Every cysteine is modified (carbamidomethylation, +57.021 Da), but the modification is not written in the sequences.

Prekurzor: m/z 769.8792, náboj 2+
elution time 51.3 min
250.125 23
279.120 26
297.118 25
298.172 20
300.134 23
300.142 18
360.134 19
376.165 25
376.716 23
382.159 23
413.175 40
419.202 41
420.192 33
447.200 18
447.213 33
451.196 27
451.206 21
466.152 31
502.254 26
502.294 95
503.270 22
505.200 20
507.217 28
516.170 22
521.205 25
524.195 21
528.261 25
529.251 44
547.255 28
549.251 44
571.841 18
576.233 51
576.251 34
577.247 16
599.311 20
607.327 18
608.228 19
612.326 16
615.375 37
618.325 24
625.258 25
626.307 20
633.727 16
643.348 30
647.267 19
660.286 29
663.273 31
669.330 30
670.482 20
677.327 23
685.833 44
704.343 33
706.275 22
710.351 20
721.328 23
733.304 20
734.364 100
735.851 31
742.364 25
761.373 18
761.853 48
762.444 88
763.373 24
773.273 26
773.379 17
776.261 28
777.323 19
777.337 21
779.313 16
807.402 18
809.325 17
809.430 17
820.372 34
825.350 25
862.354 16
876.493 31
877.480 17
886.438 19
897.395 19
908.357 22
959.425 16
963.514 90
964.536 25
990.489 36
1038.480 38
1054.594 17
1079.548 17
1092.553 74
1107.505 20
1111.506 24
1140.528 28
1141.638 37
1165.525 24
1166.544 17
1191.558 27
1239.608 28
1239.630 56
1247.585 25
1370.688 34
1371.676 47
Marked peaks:
502.294 y4
615.375 y5
762.444 y6
876.493 y7
963.514 y8
1092.553 y9
1239.630 y10
1370.688 y11
685.833 y11²⁺
734.364 y12²⁺
300.134 b3
447.200 b4
576.251 b5
663.273 b6
777.323 b7
1165.525 b10
677.327 y11-NH3²⁺
761.373 precursor-NH3²⁺
376.165 int(PMF)
Peptide call: APMFESNFIQINK, confident, 99%
Modifications: none; Elemental formula: C70H107N17O20S; Monoisotopic mass: 1537.7599 Da; Backbone bonds with an ion: 10 of 12; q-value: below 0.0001; Termini: one end was not made by the enzyme; Order not fixed by the main ion series: I11-K13

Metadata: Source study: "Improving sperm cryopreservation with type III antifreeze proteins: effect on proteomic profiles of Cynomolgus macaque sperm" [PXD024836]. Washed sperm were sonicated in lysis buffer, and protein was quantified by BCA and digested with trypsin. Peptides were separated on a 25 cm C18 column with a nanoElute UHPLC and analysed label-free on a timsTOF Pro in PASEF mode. The sample: organism: Macaca fascicularis; material: sperm. Enzyme: trypsin. Instrument: timsTOF Pro.